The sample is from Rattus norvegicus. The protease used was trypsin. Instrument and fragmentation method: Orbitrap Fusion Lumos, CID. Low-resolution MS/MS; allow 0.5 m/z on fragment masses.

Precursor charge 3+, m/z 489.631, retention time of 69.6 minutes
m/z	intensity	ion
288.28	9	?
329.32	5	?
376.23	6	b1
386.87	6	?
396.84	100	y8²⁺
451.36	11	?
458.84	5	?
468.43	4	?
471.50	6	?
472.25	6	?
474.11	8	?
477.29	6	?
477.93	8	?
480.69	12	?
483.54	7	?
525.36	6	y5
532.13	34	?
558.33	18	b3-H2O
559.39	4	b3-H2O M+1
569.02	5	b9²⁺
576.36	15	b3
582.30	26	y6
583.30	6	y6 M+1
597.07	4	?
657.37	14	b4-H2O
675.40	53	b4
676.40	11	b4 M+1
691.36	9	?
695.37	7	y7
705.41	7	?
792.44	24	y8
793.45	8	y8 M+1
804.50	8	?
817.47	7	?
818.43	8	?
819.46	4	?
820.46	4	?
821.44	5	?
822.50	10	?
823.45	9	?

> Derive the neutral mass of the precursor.
1465.871 Da [(m/z − 1.00728) × 3].

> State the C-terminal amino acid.
It is arginine (R).

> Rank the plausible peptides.
(+304.21)-AISVPLGGHVGR, very high, 99%

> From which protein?
Epithelial discoidin domain-containing receptor 1 (Ddr1, Q63474), residues 334 to 345.

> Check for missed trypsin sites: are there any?
Missed cleavages: none.

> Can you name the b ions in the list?
b1, b3, b4 and b9.